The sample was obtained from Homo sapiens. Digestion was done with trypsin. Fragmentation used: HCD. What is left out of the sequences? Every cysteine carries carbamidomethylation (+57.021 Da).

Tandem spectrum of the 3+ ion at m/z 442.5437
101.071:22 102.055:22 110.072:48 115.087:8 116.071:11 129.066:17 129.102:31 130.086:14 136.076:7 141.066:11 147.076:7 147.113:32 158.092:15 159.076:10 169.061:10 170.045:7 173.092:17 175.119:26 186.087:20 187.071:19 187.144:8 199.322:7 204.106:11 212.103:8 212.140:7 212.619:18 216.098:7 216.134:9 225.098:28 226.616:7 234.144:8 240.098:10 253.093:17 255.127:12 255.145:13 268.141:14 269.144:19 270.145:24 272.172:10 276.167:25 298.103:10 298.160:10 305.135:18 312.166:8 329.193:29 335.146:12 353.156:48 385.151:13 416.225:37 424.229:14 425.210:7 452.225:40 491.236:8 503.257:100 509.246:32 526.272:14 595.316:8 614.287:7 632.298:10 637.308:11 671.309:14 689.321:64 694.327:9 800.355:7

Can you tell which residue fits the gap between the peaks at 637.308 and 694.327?
Peak-to-peak difference 57.019; matches glycine (G), residue mass 57.021.

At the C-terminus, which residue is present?
R, that is, arginine.

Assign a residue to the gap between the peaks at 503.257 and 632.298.
A gap of 129.041 fits glutamine (Q) with deamidation, residue mass 129.043.

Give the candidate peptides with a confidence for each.
#1 HSQVGQGQ(deam)SSGPR | 99%

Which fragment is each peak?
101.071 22 Imm-Q
102.055 22 unassigned
110.072 48 Imm-H
115.087 8 unassigned
116.071 11 unassigned
129.066 17 unassigned
129.102 31 unassigned
130.086 14 unassigned
136.076 7 unassigned
141.066 11 unassigned
147.076 7 unassigned
147.113 32 unassigned
158.092 15 y1-NH3
159.076 10 int GQ(deam)-CO
169.061 10 unassigned
170.045 7 unassigned
173.092 17 unassigned
175.119 26 y1
186.087 20 int GQ
187.071 19 int GQ(deam)
187.144 8 unassigned
199.322 7 unassigned
204.106 11 unassigned
212.103 8 unassigned
212.140 7 unassigned
212.619 18 unassigned
216.098 7 int SQ
216.134 9 unassigned
225.098 28 b2
226.616 7 b4^2
234.144 8 unassigned
240.098 10 unassigned
253.093 17 unassigned
255.127 12 b5^2
255.145 13 y2-NH3
268.141 14 unassigned
269.144 19 unassigned
270.145 24 unassigned
272.172 10 y2
276.167 25 unassigned
298.103 10 unassigned
298.160 10 unassigned
305.135 18 unassigned
312.166 8 y3-NH3
329.193 29 y3
335.146 12 b3-H2O
353.156 48 b3
385.151 13 unassigned
416.225 37 y4
424.229 14 a4
425.210 7 unassigned
452.225 40 b4
491.236 8 b5-H2O
503.257 100 y5
509.246 32 b5
526.272 14 unassigned
595.316 8 unassigned
614.287 7 y6-H2O
632.298 10 y6
637.308 11 b6
671.309 14 y7-H2O
689.321 64 y7
694.327 9 b7
800.355 7 y8-NH3